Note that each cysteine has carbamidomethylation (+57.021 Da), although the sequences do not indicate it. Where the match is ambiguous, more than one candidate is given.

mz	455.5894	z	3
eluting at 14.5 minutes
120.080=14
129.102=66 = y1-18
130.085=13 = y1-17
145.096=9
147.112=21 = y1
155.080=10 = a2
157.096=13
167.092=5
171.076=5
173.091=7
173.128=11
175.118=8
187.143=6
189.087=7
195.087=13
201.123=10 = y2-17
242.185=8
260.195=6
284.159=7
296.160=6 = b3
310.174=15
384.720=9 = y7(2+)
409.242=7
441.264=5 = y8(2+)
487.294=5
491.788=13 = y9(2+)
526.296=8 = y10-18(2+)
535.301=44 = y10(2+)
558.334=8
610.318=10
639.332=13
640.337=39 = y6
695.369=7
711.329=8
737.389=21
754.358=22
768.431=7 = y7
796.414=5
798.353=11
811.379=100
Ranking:
#1 (-18.01)-EALSTLKPHTSAK 70%

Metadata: The sample analysed here came from Caenorhabditis elegans. The sample: material: embryos; treatment: heat stress (26 °C); extract: GFP-Trap immunoprecipitation. Cleavage enzyme: trypsin. Data were collected with HCD fragmentation on Orbitrap Exploris 480.